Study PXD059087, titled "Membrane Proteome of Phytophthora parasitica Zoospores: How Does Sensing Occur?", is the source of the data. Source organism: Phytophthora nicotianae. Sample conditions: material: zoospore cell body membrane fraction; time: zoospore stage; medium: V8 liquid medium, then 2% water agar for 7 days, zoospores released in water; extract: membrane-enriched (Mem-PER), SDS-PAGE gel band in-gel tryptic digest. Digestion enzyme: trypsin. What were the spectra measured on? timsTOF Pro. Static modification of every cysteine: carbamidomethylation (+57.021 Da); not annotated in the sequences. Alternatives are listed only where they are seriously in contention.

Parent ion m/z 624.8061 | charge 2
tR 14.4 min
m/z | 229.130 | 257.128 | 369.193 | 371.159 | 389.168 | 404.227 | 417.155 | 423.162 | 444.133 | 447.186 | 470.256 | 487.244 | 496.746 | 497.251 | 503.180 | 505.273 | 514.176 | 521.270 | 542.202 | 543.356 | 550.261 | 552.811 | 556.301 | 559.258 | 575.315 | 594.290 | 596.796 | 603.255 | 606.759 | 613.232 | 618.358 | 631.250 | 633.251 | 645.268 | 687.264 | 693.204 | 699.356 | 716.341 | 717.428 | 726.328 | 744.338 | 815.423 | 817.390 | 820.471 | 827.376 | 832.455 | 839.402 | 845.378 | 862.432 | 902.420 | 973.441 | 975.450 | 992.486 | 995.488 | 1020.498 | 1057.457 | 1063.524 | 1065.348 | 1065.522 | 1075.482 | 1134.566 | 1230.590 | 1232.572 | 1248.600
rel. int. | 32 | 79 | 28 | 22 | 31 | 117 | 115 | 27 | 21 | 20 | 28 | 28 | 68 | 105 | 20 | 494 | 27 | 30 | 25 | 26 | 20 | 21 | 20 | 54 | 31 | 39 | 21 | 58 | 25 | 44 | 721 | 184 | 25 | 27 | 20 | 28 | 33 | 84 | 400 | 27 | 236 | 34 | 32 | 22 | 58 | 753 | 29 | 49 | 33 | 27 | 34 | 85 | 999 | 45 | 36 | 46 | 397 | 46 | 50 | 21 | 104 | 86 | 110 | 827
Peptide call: GGAACDVLTQTR
Probability: 99%
Not ruled out: none in contention
Modifications: only the fixed ones
Chemical formula: C49H85N17O19S
Precursor mass error: +3.9 ppm
Bonds covered: 9 of 11
Precursor neutral mass: 1247.598 Da
Residues whose order the peaks leave open: T11-R12
Annotated peaks: 229.130 a4, 257.128 b4, 404.227 y3, 417.155 b5, 496.746 y8^2, 505.273 y4, 514.176 b6-H2O, 603.255 a7, 618.358 y5, 631.250 b7, 716.341 a8, 717.428 y6, 726.328 b8-H2O, 744.338 b8, 815.423 y7-NH3, 817.390 a9, 827.376 b9-H2O, 832.455 y7, 845.378 b9, 973.441 b10, 975.450 y8-NH3, 992.486 y8, 1057.457 b11-NH3, 1063.524 y9, 1134.566 y10, 1248.600 p